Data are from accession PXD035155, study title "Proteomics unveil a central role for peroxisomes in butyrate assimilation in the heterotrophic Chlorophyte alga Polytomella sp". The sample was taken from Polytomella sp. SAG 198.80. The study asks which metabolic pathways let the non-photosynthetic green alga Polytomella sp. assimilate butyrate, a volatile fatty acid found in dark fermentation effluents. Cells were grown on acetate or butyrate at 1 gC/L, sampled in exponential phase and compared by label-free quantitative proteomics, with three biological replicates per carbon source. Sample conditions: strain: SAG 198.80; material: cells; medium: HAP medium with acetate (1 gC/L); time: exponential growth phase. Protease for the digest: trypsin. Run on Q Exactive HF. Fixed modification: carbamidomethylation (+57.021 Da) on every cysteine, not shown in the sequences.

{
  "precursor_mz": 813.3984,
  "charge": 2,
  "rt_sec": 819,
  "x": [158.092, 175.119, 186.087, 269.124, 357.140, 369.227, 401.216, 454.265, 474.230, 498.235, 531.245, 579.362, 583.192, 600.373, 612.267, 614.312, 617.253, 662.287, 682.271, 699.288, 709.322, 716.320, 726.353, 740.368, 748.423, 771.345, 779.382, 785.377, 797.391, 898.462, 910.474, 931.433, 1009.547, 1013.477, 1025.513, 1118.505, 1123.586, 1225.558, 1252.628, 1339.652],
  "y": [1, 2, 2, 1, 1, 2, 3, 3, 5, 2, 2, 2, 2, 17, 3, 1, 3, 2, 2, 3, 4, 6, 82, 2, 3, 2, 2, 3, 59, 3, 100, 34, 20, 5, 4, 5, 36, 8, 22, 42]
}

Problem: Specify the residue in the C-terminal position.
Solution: R = arginine.

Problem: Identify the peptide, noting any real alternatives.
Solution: NATSENVLAPNNPER - 0.99

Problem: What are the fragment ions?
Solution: y8 at 910.474 | y6 at 726.353 | y7 at 797.391 | y12 at 1339.652 | y10 at 1123.586 | y11 at 1252.628 | y9 at 1009.547 | b7 at 716.320 | y6-NH3 at 709.322 | b7-NH3 at 699.288 | y5-NH3 at 612.267 | y3 at 401.216 | b6 at 617.253 | y1 at 175.119 | y7-H2O at 779.382 | b2 at 186.087 | y4-NH3 at 498.235 | b3-H2O at 269.124 | a2 at 158.092 | b4-NH3 at 357.140